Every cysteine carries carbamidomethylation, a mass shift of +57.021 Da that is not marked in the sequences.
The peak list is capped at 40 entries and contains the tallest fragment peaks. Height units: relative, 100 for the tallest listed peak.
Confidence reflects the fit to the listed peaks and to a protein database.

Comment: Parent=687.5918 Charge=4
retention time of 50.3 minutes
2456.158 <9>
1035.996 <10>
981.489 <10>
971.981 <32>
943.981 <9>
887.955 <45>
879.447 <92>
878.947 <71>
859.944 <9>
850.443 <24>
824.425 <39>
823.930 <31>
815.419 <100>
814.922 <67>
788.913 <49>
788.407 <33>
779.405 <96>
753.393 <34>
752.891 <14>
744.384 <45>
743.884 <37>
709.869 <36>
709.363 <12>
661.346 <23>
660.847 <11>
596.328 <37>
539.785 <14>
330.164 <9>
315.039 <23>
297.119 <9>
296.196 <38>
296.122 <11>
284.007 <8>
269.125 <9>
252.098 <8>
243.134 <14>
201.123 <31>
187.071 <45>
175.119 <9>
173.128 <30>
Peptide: LSLESEGAGEGAAASPELSALEEAFRR 0.90
Modifications: none
Chemical formula: C116H187N33O44
Theoretical neutral mass: 2746.3410 Da
Share of listed intensity explained: 84%
Backbone bonds with an ion: 9 of 26
Protein: Tubulin polymerization-promoting protein (TPPP, O94811)
Position in protein: 31-57
Measured neutral mass: 2746.338 Da
Residues the ladder does not order: L1-S2, L3-E10, G11-A12, S15-P16, S19-R26
Assignments:
m/z 175.119: y1
m/z 539.785: y9++
m/z 596.328: y10++
m/z 660.847: y11++
m/z 752.891: y13++
m/z 788.407: y14++
m/z 823.930: y15++
m/z 887.955: y17++
m/z 201.123: b2
m/z 661.346: y5-NH3
m/z 743.884: y13-H2O++
m/z 744.384: y13-NH3++
m/z 779.405: y14-H2O++
m/z 814.922: y15-H2O++
m/z 815.419: y15-NH3++
m/z 850.443: y16-H2O++
m/z 878.947: y17-H2O++
m/z 879.447: y17-NH3++
m/z 971.981: y19-H2O++
m/z 296.196: b3-H2O
m/z 173.128: a2
m/z 187.071: int(EG)
m/z 243.134: int(LE)
m/z 330.164: int(SLE)
m/z 788.913: y14++ iso1
m/z 824.425: y15++ iso1

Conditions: Organism of origin: Homo sapiens. Protein cleavage by trypsin. Ions fragmented via HCD.